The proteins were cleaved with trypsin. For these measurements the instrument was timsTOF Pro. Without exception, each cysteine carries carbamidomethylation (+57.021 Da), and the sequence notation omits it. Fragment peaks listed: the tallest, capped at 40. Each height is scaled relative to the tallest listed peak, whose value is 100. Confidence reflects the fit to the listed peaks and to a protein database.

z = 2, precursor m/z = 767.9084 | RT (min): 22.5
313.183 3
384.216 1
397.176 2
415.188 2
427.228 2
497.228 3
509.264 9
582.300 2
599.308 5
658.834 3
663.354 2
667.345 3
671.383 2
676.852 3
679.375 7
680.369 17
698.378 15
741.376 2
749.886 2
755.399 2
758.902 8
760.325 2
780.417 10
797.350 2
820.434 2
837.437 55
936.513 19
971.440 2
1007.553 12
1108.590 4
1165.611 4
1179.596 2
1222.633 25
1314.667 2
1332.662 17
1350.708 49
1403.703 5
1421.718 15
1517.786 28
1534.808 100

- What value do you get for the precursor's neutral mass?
  1533.802 Da; that is (m/z − 1.00728) times 2.

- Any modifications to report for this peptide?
  The answer is no.

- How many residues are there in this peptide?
  16 residues in total.

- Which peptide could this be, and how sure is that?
  LAQGGTAVGTGINTFK - confident, 99%

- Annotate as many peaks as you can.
  * 313.18 = b3
* 427.23 = b5
* 509.26 = y4
* 599.31 = b7
* 667.35 = y14-NH3²⁺
* 679.38 = y6
* 680.37 = b8-H2O
* 698.38 = b8
* 755.40 = b9
* 758.90 = precursor-H2O²⁺
* 780.42 = y7
* 837.44 = y8
* 936.51 = y9
* 1007.55 = y10
* 1108.59 = y11
* 1165.61 = y12
* 1222.63 = y13
* 1332.66 = y14-H2O
* 1350.71 = y14
* 1403.70 = y15-H2O
* 1421.72 = y15
* 1534.81 = precursor

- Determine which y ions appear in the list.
  y4, y6, y7, y8, y9, y10, y11, y12, y13, y14 and y15.